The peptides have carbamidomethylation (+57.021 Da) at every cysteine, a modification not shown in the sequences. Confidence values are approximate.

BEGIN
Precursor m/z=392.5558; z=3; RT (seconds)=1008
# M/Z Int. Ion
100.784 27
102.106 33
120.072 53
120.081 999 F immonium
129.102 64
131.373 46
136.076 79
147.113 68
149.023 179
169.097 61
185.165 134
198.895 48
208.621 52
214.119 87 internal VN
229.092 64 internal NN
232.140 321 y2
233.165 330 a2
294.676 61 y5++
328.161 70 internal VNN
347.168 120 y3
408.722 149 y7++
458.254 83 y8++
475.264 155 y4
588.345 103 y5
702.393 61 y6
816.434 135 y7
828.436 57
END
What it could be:
1. FIVNNLKDGR (confidence 99%)
Formula: C52H86N16O15 | Theoretical neutral mass: 1174.6459 Da | Precursor error: -0.2 ppm | Explained intensity: 75% | Cleavages seen: 7 of 9 | Residues the ladder does not order: F1-I2, G9-R10

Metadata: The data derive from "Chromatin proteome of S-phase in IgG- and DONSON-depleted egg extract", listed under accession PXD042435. The sample is from Xenopus laevis. Conditions of this sample: material: egg extract replicating chromatin; fraction: band 07. The protein sample was treated with trypsin for digestion. Recorded on Orbitrap Fusion Lumos.